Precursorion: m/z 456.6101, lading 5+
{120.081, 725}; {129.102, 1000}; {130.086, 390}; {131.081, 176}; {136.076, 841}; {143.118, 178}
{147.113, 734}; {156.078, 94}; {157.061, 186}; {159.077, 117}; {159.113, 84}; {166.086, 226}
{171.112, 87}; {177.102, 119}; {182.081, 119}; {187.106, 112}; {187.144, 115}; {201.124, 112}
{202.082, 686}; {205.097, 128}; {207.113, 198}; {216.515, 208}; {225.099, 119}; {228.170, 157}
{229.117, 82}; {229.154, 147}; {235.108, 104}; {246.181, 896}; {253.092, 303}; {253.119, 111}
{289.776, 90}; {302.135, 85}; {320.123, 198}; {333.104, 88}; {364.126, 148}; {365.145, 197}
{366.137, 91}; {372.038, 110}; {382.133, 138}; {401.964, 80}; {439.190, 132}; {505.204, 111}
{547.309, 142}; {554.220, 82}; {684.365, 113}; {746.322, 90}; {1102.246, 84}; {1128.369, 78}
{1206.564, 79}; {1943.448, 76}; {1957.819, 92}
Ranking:
- SNYASAVEDHYKDDHSVDVK: 90%
PTMs: none; Chemical formula: C97H143N27O37; Monoisotopic mass: 2278.0138 Da; Precursor error: +0.1 ppm; Share of listed intensity explained: 54%; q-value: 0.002; Measured neutral mass: 2278.014 Da
Peaks accounted for:
* 129.102 = y(1)-18
* 130.086 = y(1)-17
* 136.076 = immonium Y
* 147.113 = y(1)
* 202.082 = b(2)
* 228.170 = y(2)-18
* 229.154 = y(2)-17
* 246.181 = y(2)
* 302.135 = int SVD
* 364.126 = int EDH-18
* 365.145 = b(3)
* 382.133 = int EDH
* 439.190 = int DHSV
* 505.204 = b(5)-18
* 547.309 = y(5)
* 684.365 = y(6)

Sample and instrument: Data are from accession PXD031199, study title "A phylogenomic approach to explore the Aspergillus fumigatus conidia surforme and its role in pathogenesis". Experimental condition: material: conidial surface peptides (trypsin shaving); medium: potato dextrose agar. Digestion protease: trypsin. Tandem mass spectra were obtained on Q Exactive HF.